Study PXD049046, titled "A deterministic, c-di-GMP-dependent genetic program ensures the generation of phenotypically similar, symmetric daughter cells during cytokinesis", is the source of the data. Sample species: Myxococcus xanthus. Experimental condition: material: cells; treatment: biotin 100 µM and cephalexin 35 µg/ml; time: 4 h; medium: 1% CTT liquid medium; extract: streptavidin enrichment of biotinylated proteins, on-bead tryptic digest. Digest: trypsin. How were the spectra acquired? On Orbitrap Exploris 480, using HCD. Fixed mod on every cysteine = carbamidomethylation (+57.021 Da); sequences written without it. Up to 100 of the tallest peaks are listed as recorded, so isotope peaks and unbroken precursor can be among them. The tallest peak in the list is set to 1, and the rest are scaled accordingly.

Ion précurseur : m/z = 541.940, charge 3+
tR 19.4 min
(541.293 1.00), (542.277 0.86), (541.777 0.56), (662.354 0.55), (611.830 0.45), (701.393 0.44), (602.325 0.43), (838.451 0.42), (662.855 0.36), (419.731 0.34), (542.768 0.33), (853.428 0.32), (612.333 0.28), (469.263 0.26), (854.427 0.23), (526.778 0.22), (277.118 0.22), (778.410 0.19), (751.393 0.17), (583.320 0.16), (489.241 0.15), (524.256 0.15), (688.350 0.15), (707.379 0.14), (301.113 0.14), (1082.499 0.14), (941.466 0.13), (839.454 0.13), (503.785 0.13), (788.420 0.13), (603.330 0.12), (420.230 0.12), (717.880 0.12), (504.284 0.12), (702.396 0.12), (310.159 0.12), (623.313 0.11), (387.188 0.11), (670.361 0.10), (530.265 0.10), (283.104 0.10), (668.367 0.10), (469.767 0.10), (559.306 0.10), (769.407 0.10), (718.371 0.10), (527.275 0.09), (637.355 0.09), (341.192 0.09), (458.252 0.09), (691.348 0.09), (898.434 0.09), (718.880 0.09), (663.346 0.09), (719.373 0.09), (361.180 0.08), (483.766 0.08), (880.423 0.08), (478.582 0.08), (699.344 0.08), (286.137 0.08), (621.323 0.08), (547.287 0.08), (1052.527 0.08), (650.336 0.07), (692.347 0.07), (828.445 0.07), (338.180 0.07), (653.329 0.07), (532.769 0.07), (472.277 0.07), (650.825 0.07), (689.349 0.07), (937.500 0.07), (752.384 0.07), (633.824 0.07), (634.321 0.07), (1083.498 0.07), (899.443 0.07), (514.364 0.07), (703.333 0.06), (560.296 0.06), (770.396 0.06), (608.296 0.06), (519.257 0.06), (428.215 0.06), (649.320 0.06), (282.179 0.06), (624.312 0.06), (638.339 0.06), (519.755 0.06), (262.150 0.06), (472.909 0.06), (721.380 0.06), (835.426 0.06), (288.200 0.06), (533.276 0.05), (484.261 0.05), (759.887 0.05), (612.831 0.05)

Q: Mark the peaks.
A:
m/z 361.180: y3
m/z 489.241: y4
m/z 602.325: y5
m/z 701.393: y6
m/z 838.451: y7
m/z 419.731: y7(2+)
m/z 469.263: y8(2+)
m/z 526.778: y9(2+)
m/z 583.320: y10(2+)
m/z 611.830: y11(2+)
m/z 662.354: y12(2+)
m/z 301.113: b3
m/z 283.104: b3-18
m/z 623.313: b12-18(2+)
m/z 286.137: internal GLD
m/z 387.188: internal TGLD
m/z 428.215: internal LQGE
m/z 420.230: y7(2+) 13C
m/z 469.767: y8(2+) 13C
m/z 527.275: y9(2+) 13C
m/z 603.330: y5 13C
m/z 612.333: y11(2+) 13C
m/z 612.831: y11(2+) 13C2
m/z 662.855: y12(2+) 13C
m/z 702.396: y6 13C
m/z 839.454: y7 13C

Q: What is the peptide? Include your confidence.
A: DGQTGLDVHVLQGER
Estimated probability: 99%

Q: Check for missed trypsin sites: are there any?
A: None.

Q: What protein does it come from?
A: Chaperone protein HscA homolog (hscA, A0AAE6KU30), residues 427 to 441.

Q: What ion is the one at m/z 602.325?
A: The identity of the m/z 602.325 peak is y5: the last 5 residues (LQGER), charge 1+.

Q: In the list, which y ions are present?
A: y3, y4, y5, y6, y7, y8, y9, y10, y11 and y12.